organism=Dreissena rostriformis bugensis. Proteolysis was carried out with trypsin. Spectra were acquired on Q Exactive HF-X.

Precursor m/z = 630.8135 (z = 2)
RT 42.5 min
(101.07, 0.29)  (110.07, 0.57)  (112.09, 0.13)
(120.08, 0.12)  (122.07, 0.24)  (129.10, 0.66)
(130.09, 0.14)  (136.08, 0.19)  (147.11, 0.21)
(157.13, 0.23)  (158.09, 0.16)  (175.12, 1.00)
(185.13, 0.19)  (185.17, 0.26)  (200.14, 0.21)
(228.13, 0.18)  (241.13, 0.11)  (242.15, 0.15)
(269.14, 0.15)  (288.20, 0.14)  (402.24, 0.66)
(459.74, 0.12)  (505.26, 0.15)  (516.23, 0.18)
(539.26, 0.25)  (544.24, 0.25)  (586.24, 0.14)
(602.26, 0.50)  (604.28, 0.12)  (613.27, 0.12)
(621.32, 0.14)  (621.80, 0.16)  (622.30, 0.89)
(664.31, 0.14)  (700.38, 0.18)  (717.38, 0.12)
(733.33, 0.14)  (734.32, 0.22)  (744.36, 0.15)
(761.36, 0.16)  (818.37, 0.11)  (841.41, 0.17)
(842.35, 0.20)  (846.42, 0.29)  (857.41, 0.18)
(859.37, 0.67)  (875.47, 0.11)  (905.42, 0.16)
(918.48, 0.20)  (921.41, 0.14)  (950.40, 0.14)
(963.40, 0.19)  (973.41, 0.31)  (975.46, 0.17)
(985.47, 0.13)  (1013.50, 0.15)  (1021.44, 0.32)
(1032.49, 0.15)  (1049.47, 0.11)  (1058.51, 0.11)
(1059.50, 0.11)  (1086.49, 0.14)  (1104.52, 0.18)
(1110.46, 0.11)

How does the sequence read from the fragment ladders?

The 2+ precursor at m/z 630.8135 corresponds to a neutral mass of 1259.612 Da.

y ladder from the C-terminus, baseline water + proton = 19.018:
y1 175.12: +156.10 = R
y2 288.20: +113.08 = L/I
y3 402.24: +114.04 = N
y? 717.38: +315.14 = perhaps E + W (order unknown)
y? 846.42: +129.04 = E
y? 975.46: +129.04 = E
y? 1104.52: +129.06 = E
Intact peptide (MH+) less the final y ion: 156.10 = R

The b ladder begins at 1.007 (a proton) and is read from the N-terminus:
b? 544.24: +543.23 = an unassigned stretch
b? 744.36: +200.12 = perhaps L/I + S, or T + V (order unknown)
b? 859.37: +115.01 = D
b? 973.41: +114.04 = N
b? 1086.49: +113.08 = L/I
From: last b ion; to: whole peptide (MH+ - H2O); difference: 156.12 = R

Result: REEE<gap 200.12>DNLR, incomplete where a mass is shown. Read L as L or I.

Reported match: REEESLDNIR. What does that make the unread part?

200.12 Da is SL, whose residues add up to 200.116.
Peptide mass: 1259.611 Da (calculated).

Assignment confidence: firm, 99%
Explained peaks: 112.09 (immonium R-NH3), 158.09 (y1-NH3), 175.12 (y1), 288.20 (y2), 402.24 (y3), 544.24 (b4), 621.80 (precursor-H2O^2+), 622.30 (precursor-NH3^2+), 700.38 (y6-NH3), 717.38 (y6), 744.36 (b6), 842.35 (b7-NH3), 846.42 (y7), 859.37 (b7), 973.41 (b8), 975.46 (y8), 1086.49 (b9), 1104.52 (y9)